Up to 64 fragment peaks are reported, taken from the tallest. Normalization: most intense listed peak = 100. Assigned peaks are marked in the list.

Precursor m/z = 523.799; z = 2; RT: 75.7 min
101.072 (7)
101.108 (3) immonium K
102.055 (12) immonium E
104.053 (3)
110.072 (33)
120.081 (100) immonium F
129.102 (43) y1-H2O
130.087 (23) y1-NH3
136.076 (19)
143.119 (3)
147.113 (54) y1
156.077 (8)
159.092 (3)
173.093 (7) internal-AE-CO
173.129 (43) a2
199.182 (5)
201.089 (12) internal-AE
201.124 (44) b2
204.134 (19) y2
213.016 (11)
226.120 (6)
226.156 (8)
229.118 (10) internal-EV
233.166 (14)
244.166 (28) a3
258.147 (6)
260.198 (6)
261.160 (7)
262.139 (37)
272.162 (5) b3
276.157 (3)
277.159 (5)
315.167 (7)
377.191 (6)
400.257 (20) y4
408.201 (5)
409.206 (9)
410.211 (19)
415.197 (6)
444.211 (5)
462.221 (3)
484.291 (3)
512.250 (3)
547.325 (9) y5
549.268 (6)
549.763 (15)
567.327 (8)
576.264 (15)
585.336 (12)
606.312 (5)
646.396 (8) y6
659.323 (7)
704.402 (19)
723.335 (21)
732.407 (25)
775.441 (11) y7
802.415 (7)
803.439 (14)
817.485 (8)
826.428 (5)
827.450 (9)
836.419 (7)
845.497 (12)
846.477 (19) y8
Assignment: SLAEVFPVGK (99%)
Modifications: none
Molecular formula: C49H79N11O14
From protein: Fructose-2,6-bisphosphatase TIGAR (Tigar, Q8BZA9)
Protein positions: 165-174
Protein's organism: Mus musculus
Stretches of unproven order: S1-L2, P7-V8

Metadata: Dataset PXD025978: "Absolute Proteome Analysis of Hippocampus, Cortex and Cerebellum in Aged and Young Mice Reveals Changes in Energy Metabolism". The sample was prepared from Mus musculus. The sample: strain: C57BL/10J; extract: SDS lysate, MED FASP LysC and trypsin digest. Digestion of the proteins employed trypsin. These are HCD spectra acquired on Q Exactive HF.